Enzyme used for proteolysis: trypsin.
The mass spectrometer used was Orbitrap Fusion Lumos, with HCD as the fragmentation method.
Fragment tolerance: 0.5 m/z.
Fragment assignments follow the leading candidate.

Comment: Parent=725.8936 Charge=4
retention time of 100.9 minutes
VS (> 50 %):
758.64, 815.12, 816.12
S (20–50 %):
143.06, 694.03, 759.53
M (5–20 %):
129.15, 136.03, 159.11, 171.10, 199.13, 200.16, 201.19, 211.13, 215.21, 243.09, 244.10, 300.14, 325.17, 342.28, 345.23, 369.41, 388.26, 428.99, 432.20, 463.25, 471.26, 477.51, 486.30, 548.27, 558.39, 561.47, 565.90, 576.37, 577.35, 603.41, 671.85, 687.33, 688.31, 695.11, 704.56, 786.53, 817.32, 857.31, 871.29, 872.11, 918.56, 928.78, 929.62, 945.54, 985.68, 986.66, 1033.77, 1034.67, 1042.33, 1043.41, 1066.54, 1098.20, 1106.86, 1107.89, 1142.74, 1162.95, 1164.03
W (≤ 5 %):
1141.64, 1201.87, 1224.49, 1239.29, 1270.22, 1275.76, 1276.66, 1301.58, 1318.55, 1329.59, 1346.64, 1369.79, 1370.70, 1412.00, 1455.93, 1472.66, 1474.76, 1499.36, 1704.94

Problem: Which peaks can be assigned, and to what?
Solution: 815.12 y13 2+; 758.64 y12 2+; 143.06 a2; 136.03 Imm-Y; 171.10 b2; 985.68 y16 2+; 300.14 b3; 576.37 b5; 928.78 y15 2+; 871.29 y14 2+; 1043.41 y8; 558.39 b5-H2O; 1042.33 y17 2+; 548.27 a5; 463.25 b4; 577.35 b5 iso1; 1141.64 b10-H2O

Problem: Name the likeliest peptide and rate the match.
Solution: AVEYLLELNNIIESQQQLLETQRR (prob. 0.99)

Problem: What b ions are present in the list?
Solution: b2, b3, b4 and b5.

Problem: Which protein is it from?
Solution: IQ motif and SEC7 domain-containing protein 2 (Iqsec2, Q5DU25), residues 19 to 42.